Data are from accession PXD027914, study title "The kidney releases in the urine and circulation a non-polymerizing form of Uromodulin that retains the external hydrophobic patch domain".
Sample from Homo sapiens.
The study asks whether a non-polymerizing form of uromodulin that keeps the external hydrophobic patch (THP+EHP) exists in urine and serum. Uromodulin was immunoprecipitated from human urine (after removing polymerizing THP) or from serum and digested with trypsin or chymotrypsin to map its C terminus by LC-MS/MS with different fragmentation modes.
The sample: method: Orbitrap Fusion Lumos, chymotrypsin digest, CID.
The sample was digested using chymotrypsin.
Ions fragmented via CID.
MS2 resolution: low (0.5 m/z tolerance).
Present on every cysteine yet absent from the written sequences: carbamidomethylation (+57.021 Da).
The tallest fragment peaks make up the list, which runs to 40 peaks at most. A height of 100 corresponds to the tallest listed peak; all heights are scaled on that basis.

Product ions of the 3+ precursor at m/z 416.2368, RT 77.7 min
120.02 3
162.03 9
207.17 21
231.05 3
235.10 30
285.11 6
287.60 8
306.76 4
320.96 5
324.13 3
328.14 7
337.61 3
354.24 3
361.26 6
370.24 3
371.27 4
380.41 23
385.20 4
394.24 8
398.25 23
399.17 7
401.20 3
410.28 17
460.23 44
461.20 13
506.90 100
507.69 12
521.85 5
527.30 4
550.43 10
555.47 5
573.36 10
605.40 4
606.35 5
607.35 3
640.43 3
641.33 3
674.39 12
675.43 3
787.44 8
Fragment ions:
207.17,a2
235.10,b2
337.61,b6²⁺
361.26,y2
394.24,y6²⁺ or b7²⁺
410.28,prec-H2O³⁺
460.23,y3 or b4
506.90,y8²⁺
521.85,b9²⁺
550.43,y9²⁺
573.36,y4
674.39,b6
675.43,b6 iso1
Putative peptide: FSPKDVLVRW (prob. 99%)
PTMs: none
Formula: C60H91N15O14
Bond coverage: 5 of 9
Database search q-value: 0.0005
Neutral mass: 1245.689 Da
Order not fixed by the main ion series: P3-V6, L7-V8